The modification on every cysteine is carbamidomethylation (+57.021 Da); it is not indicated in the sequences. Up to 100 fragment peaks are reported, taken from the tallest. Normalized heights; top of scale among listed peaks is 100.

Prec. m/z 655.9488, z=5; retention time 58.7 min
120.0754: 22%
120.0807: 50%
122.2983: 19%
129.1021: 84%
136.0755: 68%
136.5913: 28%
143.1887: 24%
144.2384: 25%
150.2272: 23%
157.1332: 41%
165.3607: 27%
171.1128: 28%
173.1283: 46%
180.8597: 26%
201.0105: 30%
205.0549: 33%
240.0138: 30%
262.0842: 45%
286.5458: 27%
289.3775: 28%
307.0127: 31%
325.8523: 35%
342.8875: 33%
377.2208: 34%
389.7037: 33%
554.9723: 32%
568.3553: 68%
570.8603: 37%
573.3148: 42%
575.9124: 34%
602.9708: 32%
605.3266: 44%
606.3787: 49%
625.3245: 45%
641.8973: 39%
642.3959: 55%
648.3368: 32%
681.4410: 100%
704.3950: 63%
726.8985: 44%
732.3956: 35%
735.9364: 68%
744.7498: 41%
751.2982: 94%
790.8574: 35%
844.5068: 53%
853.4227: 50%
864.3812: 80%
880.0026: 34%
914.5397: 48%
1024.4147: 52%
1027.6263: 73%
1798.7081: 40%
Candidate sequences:
1. M(+15.99)NIPVFHDDQHGTAIISTAAILNGLRVVEK [uncertain]
Precursor neutral mass: 3274.708 Da
Ions assigned:
ion	m/z
imm(F)	120.08
y(1)-H2O	129.10
b(2)	262.08
y(10)^2	570.86
y(11)^2	606.38
y(12)^2	641.90
y(12)^2 13C	642.40
y(14)^2	735.94
y(8)	914.54
y(9)	1027.63

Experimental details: Sample origin: Escherichia coli. Sample conditions: material: Fanconi anaemia monoubiquitin ligase complex; extract: SCX fractionation; fraction: SCX 25 to 28. Cleavage enzyme: trypsin. Acquisition was done on Q Exactive.